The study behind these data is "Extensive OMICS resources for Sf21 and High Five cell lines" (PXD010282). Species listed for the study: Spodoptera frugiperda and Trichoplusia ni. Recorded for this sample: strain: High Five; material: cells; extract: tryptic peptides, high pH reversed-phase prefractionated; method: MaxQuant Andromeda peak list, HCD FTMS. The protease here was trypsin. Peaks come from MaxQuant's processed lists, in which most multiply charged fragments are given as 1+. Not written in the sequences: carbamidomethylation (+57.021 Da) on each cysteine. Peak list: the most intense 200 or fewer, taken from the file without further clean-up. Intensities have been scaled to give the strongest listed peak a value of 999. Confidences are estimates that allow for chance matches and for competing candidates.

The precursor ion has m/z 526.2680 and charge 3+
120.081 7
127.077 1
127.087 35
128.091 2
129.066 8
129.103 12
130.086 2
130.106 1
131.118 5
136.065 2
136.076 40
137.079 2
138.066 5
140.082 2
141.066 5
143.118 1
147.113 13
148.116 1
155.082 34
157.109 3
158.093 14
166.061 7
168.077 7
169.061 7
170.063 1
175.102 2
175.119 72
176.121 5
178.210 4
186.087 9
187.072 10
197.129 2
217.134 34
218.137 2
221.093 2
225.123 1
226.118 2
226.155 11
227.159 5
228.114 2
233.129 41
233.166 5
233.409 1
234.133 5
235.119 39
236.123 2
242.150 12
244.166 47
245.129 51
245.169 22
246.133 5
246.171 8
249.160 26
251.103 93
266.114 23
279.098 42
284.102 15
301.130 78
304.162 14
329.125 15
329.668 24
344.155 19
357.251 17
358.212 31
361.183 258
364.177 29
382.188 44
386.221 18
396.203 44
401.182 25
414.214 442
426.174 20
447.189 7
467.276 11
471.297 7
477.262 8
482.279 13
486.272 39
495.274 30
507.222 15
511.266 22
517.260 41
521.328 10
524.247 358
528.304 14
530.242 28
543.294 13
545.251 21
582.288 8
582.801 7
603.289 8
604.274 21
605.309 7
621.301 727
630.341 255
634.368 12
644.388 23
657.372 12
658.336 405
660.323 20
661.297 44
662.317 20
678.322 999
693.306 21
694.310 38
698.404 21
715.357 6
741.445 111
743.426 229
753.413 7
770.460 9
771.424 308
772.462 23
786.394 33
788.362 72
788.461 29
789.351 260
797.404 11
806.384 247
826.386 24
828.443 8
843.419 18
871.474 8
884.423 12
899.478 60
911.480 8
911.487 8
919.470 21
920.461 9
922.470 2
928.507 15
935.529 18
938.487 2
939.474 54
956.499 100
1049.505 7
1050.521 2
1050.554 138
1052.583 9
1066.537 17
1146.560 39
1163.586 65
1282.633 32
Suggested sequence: IYHPFIQGPYGER
Match confidence: 99%
Elemental formula: C75H105N19O19; Calculated mass: 1575.7834 Da; Mass error: -0.8 ppm; Share of listed intensity explained: 80%; Bond coverage: 10 of 12; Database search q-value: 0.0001; Measured neutral mass: 1575.782 Da
What each peak is: 120.081 (immonium F) | 127.087 (internal GP-CO) | 128.091 (internal GP-CO isotope) | 136.076 (immonium Y) | 137.079 (immonium Y isotope) | 155.082 (internal GP) | 157.109 (y(1)-H2O) | 158.093 (y(1)-NH3) | 169.061 (internal GE-H2O) | 170.063 (internal GE-H2O isotope) | 175.119 (y(1)) | 176.121 (y(1) isotope) | 186.087 (internal QG) | 187.072 (internal GE) | 217.134 (internal PF-CO) | 218.137 (internal PF-CO isotope) | 221.093 (internal YG) | 235.119 (internal HP) | 236.123 (internal HP isotope) | 242.150 (internal IQ) | 245.129 (internal PF) | 246.133 (internal PF isotope) | 249.160 (a(2)) | 301.130 (internal YH) | 304.162 (y(2)) | 329.668 (b(5)++) | 344.155 (y(3)-NH3) | 358.212 (internal PFI) | 361.183 (y(3)) | 382.188 (internal HPF) | 396.203 (b(3)-H2O) | 414.214 (b(3)) | 447.189 (internal PYGE) | 486.272 (internal PFIQ) | 495.274 (internal HPFI) | 507.222 (y(4)-NH3) | 511.266 (b(4)) | 524.247 (y(4)) | 543.294 (internal PFIQG) | 545.251 (internal YHPF) | 603.289 (y(5)-H2O) | 604.274 (y(5)-NH3) | 621.301 (y(5)) | 630.341 (a(5)) | 658.336 (b(5)) | 661.297 (y(6)-NH3) | 678.322 (y(6)) | 743.426 (a(6)) | 753.413 (b(6)-H2O) | 771.424 (b(6)) | 789.351 (y(7)-NH3) | 806.384 (y(7)) | 899.478 (b(7)) | 919.470 (y(8)) | 928.507 (a(8)) | 938.487 (b(8)-H2O) | 939.474 (b(8)-NH3) | 956.499 (b(8)) | 1049.505 (y(9)-NH3) | 1066.537 (y(9)) | 1146.560 (y(10)-NH3) | 1163.586 (y(10)) | 1282.633 (y(11)-H2O)